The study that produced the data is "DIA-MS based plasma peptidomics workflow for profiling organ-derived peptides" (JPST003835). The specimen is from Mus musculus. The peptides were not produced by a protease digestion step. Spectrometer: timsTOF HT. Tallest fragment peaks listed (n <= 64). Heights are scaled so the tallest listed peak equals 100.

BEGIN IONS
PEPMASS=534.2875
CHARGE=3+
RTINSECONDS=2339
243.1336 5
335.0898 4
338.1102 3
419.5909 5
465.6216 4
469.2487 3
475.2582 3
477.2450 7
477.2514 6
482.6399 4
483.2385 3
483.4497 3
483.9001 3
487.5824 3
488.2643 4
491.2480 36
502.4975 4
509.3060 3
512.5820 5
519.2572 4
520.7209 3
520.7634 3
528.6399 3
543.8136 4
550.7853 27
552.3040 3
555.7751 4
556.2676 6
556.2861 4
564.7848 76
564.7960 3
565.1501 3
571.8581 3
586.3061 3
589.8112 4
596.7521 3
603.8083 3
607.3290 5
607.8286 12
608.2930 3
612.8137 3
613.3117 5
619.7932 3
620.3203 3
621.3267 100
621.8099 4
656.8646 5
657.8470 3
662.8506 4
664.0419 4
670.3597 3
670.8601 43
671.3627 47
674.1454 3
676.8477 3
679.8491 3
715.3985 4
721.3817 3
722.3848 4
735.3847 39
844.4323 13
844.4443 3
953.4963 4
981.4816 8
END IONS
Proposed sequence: ERPVFTNHFLVEL, probability 0.98
Formula: C75H113N19O20
Mass error: -0.2 ppm
Intensity explained: 64%
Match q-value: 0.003
Observed mass: 1599.841 Da
Identified fragments:
- 844.4323: b7
- 981.4816: b8
- 491.2480: b8^2
- 564.7848: b9^2
- 621.3267: b10^2
- 670.8601: b11^2
- 735.3847: b12^2
- 243.1336: y2-H2O
- 555.7751: b9-H2O^2
- 556.2676: b9-NH3^2
- 612.8137: b10-NH3^2
- 953.4963: a8
- 671.3627: b11^2 M+1